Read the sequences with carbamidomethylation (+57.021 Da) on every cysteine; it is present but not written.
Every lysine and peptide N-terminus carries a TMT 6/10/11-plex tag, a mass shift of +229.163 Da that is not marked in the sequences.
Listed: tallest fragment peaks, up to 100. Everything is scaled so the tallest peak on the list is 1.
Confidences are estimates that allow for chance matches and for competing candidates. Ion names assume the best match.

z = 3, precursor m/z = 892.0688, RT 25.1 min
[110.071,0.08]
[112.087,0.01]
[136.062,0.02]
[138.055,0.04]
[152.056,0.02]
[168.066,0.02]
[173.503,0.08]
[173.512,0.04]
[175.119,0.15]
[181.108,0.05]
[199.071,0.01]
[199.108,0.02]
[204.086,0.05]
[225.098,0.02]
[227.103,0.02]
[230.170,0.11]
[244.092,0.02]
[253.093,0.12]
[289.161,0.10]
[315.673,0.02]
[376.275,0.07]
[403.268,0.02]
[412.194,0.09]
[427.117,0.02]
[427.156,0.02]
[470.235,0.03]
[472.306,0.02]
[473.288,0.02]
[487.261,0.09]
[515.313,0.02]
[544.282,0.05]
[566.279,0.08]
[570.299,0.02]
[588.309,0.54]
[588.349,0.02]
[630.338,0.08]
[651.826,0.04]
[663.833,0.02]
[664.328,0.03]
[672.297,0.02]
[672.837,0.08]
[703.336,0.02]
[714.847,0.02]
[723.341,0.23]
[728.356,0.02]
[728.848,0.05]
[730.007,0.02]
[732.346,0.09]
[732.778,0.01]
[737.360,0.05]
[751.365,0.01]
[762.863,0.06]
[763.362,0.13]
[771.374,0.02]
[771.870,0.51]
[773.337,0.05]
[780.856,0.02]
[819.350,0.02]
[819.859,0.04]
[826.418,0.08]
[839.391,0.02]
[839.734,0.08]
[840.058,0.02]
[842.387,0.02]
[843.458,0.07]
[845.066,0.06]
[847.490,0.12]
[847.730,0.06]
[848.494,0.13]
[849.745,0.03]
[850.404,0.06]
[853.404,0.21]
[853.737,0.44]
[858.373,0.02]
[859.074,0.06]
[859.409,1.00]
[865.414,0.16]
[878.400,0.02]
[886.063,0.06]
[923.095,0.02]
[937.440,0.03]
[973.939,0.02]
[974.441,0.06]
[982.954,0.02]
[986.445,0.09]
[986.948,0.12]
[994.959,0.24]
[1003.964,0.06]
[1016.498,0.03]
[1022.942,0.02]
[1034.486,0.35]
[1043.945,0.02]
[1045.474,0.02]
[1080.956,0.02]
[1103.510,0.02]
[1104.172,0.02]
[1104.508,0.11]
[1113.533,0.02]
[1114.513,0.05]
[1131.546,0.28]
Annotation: imm R-NH3 112.087, y1+ 175.119, TP internal 199.108, cleaved tag 230.170, b3++ 315.673, y4-NH3+ 470.235, y4+ 487.261, b2+ 515.313, b8++ 566.279, y5-H2O+ 570.299, y5+ 588.309, b3+ 630.338, b10-H2O++ 663.833, b10-NH3++ 664.328, b10++ 672.837, y6+ 703.336, y13-H3PO4++ 723.341, b11-H2O++ 728.356, b11-NH3++ 728.848, b11++ 737.360, b12-H3PO4++ 771.870, y14-H3PO4++ 780.856, y7+ 850.404, prec-H3PO4+++ 859.409, prec-H2O+++ 886.063, y8+ 937.440, y18-H3PO4++ 973.939, b15++ 986.445, b15++ iso1 986.948, b16-H3PO4++ 994.959, y18++ 1022.942, y9+ 1034.486, b16++ 1043.945, b17-H3PO4++ 1045.474, y10-H3PO4+ 1103.510, b8-H2O+ 1113.533, b8-NH3+ 1114.513, b8+ 1131.546
Ranking:
1) ERDSGLEDGRES(ph)PSFDTPSQR (very high)
Chemical formula: C103[13C]4H170N32[15N]O45P
Precursor mass error: -0.9 ppm
Matched intensity: 57%
Bond coverage: 12 of 20
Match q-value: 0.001
Organism: Homo sapiens
Neutral mass: 2673.185 Da
Stretches of unproven order: E1-R2, S4-D8, G9-R10, P18-Q20

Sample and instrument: Derived from Homo sapiens. The sample: material: pituitary tumour tissue; clinical group: non-functioning pituitary tumour; extract: TiO2 phosphopeptide enrichment; tmt channels: non-invasive/non-recurrent (126), invasive (127, 129), recurrent (130); fraction: bRPLC fraction 8. Digest: trypsin. Recorded with HCD fragmentation (instrument: LTQ Orbitrap).